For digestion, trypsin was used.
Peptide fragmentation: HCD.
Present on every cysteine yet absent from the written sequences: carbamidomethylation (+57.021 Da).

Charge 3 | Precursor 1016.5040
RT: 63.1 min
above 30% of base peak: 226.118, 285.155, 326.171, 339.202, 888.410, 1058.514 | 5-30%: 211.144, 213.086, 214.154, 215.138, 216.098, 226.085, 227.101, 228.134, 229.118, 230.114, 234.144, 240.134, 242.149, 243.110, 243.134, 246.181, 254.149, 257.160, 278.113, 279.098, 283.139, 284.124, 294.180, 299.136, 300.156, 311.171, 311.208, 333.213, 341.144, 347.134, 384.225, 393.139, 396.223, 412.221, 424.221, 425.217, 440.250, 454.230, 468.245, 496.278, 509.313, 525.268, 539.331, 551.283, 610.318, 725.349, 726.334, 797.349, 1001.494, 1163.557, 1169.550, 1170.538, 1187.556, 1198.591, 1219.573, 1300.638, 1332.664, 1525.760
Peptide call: GNIVGLNQNTGEPIDPQIEGIYDNYSVK, good
Molecular formula: C133H207N35O47
Calculated monoisotopic mass: 3046.4884 Da
Precursor mass error: +0.6 ppm
Intensity explained: 55%
Bonds covered: 13 of 27
Observed mass: 3046.490 Da
Order not fixed by the main ion series: G1-I3, G5-D15, P16-Q17, V27-K28
Annotation:
m/z 246.18: y2
m/z 257.16: a3
m/z 284.12: int. GEP
m/z 285.16: b3
m/z 300.16: int. IEG
m/z 326.17: int. PID
m/z 333.21: y3
m/z 339.20: int. PQI
m/z 341.14: int. DPQ
m/z 384.23: b4
m/z 393.14: int. YDN
m/z 424.22: b5-NH3
m/z 454.23: int. IDPQ
m/z 468.25: int. PQIE
m/z 496.28: y4
m/z 525.27: int. PQIEG
m/z 551.28: int. PIDPQ
m/z 610.32: y5
m/z 725.35: y6
m/z 888.41: y7
m/z 1001.49: y8
m/z 1058.51: y9
m/z 1169.55: y10-H2O
m/z 1170.54: y10-NH3
m/z 1187.56: y10
m/z 1300.64: y11
m/z 1525.76: y13